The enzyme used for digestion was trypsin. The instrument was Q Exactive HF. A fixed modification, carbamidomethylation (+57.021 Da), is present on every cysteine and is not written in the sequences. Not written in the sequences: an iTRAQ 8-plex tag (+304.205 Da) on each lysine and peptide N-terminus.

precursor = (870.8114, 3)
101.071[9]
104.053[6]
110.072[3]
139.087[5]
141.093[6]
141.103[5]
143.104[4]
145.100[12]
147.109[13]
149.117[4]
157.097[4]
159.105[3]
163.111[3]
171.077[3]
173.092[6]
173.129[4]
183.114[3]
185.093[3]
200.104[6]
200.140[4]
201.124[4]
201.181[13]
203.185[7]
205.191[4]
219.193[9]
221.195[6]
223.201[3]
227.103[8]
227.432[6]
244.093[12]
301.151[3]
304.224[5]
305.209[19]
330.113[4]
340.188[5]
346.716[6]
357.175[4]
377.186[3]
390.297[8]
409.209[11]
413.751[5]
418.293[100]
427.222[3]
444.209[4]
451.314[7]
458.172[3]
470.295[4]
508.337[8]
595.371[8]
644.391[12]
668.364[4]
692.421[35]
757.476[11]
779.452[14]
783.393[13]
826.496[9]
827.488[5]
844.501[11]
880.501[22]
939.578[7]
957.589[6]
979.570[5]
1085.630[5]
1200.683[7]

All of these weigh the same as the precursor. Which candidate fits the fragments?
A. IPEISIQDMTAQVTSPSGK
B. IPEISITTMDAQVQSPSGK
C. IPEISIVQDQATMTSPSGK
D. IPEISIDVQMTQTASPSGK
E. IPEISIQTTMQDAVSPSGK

The answer is A. A count of matched b and y ions gives 15 for A, 11 for B, 12 for C, 11 for D and 12 for E.

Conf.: 0.99
Explained peaks:
418.293,b1
692.421,y4
880.501,y6
779.452,y5
244.093,internal QD
644.391,b3
844.501,b5
757.476,b4
101.071,imm. Q
826.496,b5-H2O
390.297,a1
595.371,y3
227.103,internal PE
508.337,y2
1200.683,b8
451.314,y1
939.578,b6-H2O
104.053,imm. M
200.104,internal AQ
957.589,b6
173.092,internal TA
346.716,y4(2+)
340.188,internal PEI
1085.630,b7
979.570,y7
357.175,internal IQD
444.209,internal SIQD
173.129,internal IS-CO
157.097,internal SP-CO
201.124,internal IS
668.364,internal PEISIQ
183.114,internal IS-H2O
301.151,internal TAQ
185.093,internal SP